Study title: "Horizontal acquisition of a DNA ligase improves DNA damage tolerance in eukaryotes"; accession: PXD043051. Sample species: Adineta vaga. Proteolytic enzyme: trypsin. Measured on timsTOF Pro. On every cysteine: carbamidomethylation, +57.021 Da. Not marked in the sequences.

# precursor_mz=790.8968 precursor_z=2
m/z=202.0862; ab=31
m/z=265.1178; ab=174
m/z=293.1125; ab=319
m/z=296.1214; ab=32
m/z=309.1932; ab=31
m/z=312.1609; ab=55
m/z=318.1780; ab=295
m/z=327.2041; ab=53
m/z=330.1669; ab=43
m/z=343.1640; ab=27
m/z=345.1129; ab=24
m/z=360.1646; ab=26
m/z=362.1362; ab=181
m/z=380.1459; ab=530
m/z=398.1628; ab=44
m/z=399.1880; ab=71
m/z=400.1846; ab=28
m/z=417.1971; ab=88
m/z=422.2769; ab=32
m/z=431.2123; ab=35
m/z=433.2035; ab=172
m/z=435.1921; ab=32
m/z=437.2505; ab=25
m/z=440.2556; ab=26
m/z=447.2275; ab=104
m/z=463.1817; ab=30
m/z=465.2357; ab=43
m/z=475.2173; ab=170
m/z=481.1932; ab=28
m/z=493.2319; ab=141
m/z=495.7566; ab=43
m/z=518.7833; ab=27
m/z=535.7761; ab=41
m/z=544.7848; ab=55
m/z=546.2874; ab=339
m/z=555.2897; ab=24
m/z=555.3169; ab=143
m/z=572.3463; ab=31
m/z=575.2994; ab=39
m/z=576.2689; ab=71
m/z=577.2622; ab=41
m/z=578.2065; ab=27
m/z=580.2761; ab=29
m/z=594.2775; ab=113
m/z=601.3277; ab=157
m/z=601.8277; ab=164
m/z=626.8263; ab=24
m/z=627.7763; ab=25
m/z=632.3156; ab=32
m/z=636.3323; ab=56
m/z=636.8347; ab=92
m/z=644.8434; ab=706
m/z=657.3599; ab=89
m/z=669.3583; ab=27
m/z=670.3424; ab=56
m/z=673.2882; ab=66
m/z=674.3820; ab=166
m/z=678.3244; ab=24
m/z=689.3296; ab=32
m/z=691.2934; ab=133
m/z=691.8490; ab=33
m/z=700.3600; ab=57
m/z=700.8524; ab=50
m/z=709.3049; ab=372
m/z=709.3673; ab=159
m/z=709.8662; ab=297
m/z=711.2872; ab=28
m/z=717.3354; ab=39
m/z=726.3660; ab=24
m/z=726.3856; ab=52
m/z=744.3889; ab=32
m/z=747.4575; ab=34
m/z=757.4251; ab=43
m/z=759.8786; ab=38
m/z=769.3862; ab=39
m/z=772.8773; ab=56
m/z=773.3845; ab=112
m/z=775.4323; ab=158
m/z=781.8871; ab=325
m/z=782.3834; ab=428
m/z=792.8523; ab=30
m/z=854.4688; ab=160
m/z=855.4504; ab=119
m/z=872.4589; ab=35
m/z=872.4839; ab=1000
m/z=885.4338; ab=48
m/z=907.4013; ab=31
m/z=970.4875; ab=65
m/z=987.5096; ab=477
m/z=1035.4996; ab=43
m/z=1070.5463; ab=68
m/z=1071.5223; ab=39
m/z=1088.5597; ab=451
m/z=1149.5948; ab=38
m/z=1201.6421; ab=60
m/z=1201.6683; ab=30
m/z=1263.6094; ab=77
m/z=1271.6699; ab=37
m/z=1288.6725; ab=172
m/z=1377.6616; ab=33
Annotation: 318.1780 (y3 +NGK) | 433.2035 (y4 +D) | 546.2874 (y5 +L) | 674.3820 (y6 +K) | 775.4323 (y7 +T) | 872.4839 (y8 +P) | 987.5096 (y9 +D) | 1088.5597 (y10 +T) | 544.7848 (y10++) | 1201.6421 (y11 +L) | 601.3277 (y11++) | 1288.6725 (y12 +S) | 644.8434 (y12++) | 709.3673 (y13++ +E) | 293.1125 (b2 +YE) | 380.1459 (b3 +S) | 493.2319 (b4 +L) | 594.2775 (b5 +T) | 709.3049 (b6 +D) | 907.4013 (b8 +PT) | 1035.4996 (b9 +K) | 1263.6094 (b11 +LD) | 632.3156 (b11++) | 1377.6616 (b12 +N) | 689.3296 (b12++) | 657.3599 (y6-NH3) | 757.4251 (y7-H2O) | 854.4688 (y8-H2O) | 855.4504 (y8-NH3) | 970.4875 (y9-NH3) | 1070.5463 (y10-H2O) | 1071.5223 (y10-NH3) | 535.7761 (y10-H2O++) | 636.3323 (y12-NH3++) | 700.3600 (y13-H2O++) | 700.8524 (y13-NH3++) | 362.1362 (b3-H2O) | 475.2173 (b4-H2O) | 576.2689 (b5-H2O) | 691.2934 (b6-H2O) | 265.1178 (a2) | 465.2357 (a4) | 781.8871 (parent-H2O++) | 782.3834 (parent-NH3++) | 309.1932 (internal PTK-H2O) | 327.2041 (internal PTK) | 330.1669 (internal ESL) | 343.1640 (internal LDN) | 400.1846 (internal LDNG) | 417.1971 (internal SLTD) | 431.2123 (internal ESLT) | 555.3169 (internal PTKLD) | 669.3583 (internal PTKLDN) | 601.8277 (y11++ iso1)
Matches:
#1 YESLTDPTKLDNGK (prob. 99%)
Modifications: none
Molecular formula: C68H109N17O26
Precursor mass error: +3.8 ppm
Explained intensity: 81%
Cleavages seen: 12 of 13
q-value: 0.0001
Observed mass: 1579.779 Da
Order not fixed by the main ion series: G13-K14